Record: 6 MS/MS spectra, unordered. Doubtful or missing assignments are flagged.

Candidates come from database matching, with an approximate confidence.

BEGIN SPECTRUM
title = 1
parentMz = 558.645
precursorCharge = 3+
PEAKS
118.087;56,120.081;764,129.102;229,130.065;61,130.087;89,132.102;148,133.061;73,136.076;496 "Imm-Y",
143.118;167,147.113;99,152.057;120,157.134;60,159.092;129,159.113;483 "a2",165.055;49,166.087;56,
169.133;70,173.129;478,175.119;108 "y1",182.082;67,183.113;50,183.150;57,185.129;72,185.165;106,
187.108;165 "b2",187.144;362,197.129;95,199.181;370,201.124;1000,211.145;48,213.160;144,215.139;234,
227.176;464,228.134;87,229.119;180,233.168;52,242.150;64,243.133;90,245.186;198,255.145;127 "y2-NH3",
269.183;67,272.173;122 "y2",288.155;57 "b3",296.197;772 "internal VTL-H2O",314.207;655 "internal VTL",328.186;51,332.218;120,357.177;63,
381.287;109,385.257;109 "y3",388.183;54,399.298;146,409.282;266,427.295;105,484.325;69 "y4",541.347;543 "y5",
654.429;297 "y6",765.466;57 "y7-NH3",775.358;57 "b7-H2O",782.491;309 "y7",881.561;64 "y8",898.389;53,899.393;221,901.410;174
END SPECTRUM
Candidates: {"SVTLNN[Deamidated]YVQLGVLPR": 0.50, "SVTLN[Deamidated]NYVQLGVLPR": 0.45}
The doubt is over which residue is modified.
Protein's organism: Mus musculus
Observed mass: 1672.913 Da

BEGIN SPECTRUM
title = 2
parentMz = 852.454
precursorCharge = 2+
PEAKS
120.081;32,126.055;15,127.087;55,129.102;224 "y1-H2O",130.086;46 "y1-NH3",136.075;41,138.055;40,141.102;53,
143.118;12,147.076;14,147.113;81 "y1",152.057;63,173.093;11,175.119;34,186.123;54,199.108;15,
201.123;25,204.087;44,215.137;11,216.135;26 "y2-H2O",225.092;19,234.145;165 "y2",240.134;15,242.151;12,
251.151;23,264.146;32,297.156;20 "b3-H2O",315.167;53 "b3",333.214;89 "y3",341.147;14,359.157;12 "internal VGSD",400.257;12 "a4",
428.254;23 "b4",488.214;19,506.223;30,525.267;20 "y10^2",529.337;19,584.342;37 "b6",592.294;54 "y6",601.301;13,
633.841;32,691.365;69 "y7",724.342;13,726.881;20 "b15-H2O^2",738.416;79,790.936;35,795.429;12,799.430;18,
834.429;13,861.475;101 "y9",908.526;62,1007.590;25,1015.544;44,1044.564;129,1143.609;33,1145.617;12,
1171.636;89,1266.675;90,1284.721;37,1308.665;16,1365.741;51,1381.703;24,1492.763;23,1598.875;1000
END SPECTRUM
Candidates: {"KADIGVAM[Carbamidomethyl]GIVGSDVSK": 0.75}
Observed mass: 1702.893 Da

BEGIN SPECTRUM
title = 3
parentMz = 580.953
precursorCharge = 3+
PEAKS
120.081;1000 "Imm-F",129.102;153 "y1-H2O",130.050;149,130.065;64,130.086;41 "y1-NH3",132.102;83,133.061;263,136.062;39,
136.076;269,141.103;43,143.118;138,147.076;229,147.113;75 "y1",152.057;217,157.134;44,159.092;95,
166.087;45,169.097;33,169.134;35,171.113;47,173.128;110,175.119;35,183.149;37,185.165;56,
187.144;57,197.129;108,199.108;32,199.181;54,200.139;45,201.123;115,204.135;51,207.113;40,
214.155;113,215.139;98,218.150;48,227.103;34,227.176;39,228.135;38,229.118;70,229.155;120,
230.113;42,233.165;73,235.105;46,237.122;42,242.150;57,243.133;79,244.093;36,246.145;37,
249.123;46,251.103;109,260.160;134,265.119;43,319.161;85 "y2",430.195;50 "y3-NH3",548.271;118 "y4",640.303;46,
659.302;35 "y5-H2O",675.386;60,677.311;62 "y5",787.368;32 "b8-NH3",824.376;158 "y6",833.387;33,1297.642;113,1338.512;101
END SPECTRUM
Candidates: {"AANSLEAFIFETQD[Carbamidomethyl]K": 0.40}
Observed mass: 1739.837 Da

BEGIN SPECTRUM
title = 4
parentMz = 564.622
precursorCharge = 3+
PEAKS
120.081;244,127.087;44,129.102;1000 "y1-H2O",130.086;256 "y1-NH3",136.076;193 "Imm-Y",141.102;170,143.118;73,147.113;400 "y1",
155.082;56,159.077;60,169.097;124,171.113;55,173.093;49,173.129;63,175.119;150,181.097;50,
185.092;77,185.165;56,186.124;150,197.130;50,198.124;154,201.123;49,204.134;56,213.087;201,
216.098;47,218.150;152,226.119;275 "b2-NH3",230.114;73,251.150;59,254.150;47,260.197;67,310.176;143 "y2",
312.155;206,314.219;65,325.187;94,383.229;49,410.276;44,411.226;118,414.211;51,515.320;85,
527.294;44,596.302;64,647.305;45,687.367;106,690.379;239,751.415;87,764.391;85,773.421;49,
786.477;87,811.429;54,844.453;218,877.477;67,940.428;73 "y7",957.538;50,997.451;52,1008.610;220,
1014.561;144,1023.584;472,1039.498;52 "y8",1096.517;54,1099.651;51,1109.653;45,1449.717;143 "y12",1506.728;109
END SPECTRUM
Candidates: {"[Carbamidomethyl]-GKPDVVVKEDEEYK": 0.10, "GKPDVVVK[Carbamidomethyl]EDEEYK": 0.05, "GKPDVVVKE[Carbamidomethyl]DEEYK": 0.05, "GKPDVVVKEDEE[Carbamidomethyl]YK": 0.05}
The doubt is over which residue is modified.
Observed mass: 1690.844 Da

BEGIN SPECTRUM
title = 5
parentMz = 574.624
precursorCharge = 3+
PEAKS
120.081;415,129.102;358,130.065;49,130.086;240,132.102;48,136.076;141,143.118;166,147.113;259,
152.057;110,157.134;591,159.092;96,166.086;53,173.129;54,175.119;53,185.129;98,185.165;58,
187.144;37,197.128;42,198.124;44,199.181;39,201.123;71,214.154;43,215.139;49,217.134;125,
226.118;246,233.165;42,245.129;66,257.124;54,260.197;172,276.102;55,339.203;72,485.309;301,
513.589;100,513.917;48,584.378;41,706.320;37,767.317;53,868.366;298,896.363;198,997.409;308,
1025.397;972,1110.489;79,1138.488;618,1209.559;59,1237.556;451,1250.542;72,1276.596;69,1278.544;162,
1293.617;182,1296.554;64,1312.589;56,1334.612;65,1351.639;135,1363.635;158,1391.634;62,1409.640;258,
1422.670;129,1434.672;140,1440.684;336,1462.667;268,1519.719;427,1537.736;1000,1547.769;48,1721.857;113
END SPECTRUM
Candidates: none found
Observed mass: 1720.850 Da

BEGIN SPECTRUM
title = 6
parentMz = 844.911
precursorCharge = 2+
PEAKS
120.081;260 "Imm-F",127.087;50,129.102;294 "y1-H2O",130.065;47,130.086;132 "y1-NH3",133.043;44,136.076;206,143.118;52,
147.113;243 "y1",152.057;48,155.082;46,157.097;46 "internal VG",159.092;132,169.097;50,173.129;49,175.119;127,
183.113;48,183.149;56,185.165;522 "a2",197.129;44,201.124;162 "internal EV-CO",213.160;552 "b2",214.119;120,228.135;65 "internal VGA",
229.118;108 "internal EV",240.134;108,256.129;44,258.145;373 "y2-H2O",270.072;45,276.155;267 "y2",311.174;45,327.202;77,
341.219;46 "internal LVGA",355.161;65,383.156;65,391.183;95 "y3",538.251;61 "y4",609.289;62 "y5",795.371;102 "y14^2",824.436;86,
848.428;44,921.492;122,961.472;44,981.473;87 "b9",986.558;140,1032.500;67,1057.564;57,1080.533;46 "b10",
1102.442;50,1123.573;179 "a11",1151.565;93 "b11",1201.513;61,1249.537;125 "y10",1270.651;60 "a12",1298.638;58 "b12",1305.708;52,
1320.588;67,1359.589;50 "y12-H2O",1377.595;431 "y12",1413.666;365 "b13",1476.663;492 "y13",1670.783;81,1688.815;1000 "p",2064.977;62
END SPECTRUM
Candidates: {"VLVGANFEEVAFDEK, carrying a sodium ion in place of a proton (+21.982 Da) at an undetermined site": 0.90}
Protein's organism: Mus musculus
Observed mass: 1687.807 Da

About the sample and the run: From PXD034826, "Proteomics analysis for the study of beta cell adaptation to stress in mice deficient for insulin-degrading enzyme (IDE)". This one is from Mus musculus. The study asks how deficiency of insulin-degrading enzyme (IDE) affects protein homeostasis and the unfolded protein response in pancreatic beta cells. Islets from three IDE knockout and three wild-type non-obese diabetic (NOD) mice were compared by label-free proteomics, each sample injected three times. The proteins had been digested by trypsin. The spectra were recorded on timsTOF. Multiply charged fragments may be listed at their singly charged m/z, since the data were charge-deconvoluted.